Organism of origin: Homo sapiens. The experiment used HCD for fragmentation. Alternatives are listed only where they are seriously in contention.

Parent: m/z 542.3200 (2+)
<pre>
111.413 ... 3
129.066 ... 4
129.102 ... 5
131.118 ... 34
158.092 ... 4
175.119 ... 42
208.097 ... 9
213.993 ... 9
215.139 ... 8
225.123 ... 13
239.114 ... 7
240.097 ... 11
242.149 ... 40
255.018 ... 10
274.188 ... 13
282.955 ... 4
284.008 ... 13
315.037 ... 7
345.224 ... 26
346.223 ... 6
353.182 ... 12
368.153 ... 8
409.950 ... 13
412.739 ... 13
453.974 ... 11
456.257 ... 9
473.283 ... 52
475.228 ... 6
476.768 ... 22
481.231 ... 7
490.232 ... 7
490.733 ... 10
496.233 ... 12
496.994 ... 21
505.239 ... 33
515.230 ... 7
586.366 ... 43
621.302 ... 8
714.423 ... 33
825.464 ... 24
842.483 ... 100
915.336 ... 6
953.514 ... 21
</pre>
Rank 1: LQQQLQAVR (prob. 0.90)
Precursor error: +5.4 ppm
Matched intensity: 58%
Neutral mass: 1082.625 Da
Assigned peaks: 175.12 is y1 | 274.19 is y2 | 345.22 is y3 | 473.28 is y4 | 586.37 is y5 | 714.42 is y6 | 842.48 is y7 | 242.15 is b2 | 158.09 is y1-NH3 | 456.26 is y4-NH3 | 825.46 is y7-NH3 | 953.51 is y8-NH3 | 225.12 is b2-NH3 | 353.18 is b3-NH3